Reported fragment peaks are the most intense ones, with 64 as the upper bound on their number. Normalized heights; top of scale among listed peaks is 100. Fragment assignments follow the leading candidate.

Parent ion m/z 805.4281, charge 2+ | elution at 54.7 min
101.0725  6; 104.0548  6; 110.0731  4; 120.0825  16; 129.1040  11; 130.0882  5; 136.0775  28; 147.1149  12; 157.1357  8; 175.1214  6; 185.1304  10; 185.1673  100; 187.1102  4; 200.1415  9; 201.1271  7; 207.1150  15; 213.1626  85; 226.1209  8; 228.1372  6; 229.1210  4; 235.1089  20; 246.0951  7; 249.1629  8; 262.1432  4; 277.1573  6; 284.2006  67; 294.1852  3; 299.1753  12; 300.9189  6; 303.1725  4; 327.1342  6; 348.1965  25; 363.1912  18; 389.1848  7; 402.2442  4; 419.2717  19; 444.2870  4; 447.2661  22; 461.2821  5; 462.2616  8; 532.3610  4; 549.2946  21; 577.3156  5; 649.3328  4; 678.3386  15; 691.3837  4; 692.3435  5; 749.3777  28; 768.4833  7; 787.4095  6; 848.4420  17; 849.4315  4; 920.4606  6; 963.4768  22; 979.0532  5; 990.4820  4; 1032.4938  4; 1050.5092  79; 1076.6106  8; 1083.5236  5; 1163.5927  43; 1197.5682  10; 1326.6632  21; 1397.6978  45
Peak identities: y1-H2O at 129.1040 | y1-NH3 at 130.0882 | Imm-Y at 136.0775 | y1 at 147.1149 | int(IA-CO) at 157.1357 | int(IA) at 185.1304 | a2 at 185.1673 | int(SV) at 187.1102 | int(LS) at 201.1271 | int(AY-CO) at 207.1150 | b2 at 213.1626 | int(AY) at 235.1089 | int(YL-CO) at 249.1629 | y2 at 262.1432 | int(YL) at 277.1573 | b3 at 284.2006 | int(IAY) at 348.1965 | y3 at 363.1912 | a4 at 419.2717 | b4 at 447.2661 | int(IAYL) at 461.2821 | y4 at 462.2616 | y5 at 549.2946 | y6 at 678.3386 | y7 at 749.3777 | y8 at 848.4420 | y9 at 963.4768 | y10-H2O at 1032.4938 | y10 at 1050.5092 | y11 at 1163.5927 | y12 at 1326.6632 | y13 at 1397.6978
Peptide call: VIAYLSDVAESVTDK, almost certain, 99%
Elemental formula: C71H116N16O26 | Precursor mass error: +10.5 ppm | Intensity explained: 80% | Bond coverage: 13 of 14 | Order not shown by the fragments: V1-I2

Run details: The sample: material: bacterial cells; medium: meat simulation medium; time: exponential growth phase. Proteins were proteolysed with trypsin. Fragmentation by HCD; spectra measured on Q Exactive HF-X.